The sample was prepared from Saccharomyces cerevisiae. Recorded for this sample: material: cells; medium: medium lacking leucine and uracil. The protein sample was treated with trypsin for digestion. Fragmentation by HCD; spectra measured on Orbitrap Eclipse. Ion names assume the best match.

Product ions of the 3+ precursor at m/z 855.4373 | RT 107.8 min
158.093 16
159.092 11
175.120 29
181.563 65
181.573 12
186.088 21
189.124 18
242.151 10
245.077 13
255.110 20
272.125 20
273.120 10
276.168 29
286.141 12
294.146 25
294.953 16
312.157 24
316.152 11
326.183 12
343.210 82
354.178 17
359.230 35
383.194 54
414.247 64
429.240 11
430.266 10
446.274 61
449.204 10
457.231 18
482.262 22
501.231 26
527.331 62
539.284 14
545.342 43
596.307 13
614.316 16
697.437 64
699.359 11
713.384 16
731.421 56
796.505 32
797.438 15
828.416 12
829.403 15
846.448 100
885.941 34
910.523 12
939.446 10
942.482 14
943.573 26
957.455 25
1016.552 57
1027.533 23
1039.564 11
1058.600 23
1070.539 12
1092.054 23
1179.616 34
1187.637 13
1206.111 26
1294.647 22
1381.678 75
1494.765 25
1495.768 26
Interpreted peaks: 175.12 y1 +R, 276.17 y2 +T, 446.27 y3 +K(ac), 545.34 y4 +V, 731.42 y5 +W, 846.45 y6 +D, 1016.55 y7 +K(ac), 1179.62 y8 +Y, 1294.65 y9 +D, 1381.68 y10 +S, 1494.77 y11 +I, 186.09 b2 +NA, 273.12 b3 +S, 501.23 b5 +VE, 614.32 b6 +I, 713.38 b7 +V, 828.42 b8 +D, 957.46 b9 +E, 1070.54 b10 +I, 527.33 y4-H2O, 255.11 b3-H2O, 354.18 b4-H2O, 596.31 b6-H2O, 939.45 b9-H2O, 158.09 a2, 245.08 int DE, 286.14 int K(ac)D, 316.15 int SVE, 449.20 int DYK(ac), 457.23 int EIVD, 159.09 Imm-W, 1495.77 y11 isotope
Ranking:
1. NASVEIVDEIISDYK(ac)DWVK(ac)TR (fairly confident, 90%)
Mods: acetylation on K15 and acetylation on K19 | Formula: C114H178N28O39 | Calculated monoisotopic mass: 2563.2806 Da | Precursor error: +3.7 ppm | Intensity explained: 52% | Cleavages seen: 18 of 20 | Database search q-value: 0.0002 | Protein: Serine--tRNA ligase, cytoplasmic (SES1, P07284) | Observed mass: 2563.290 Da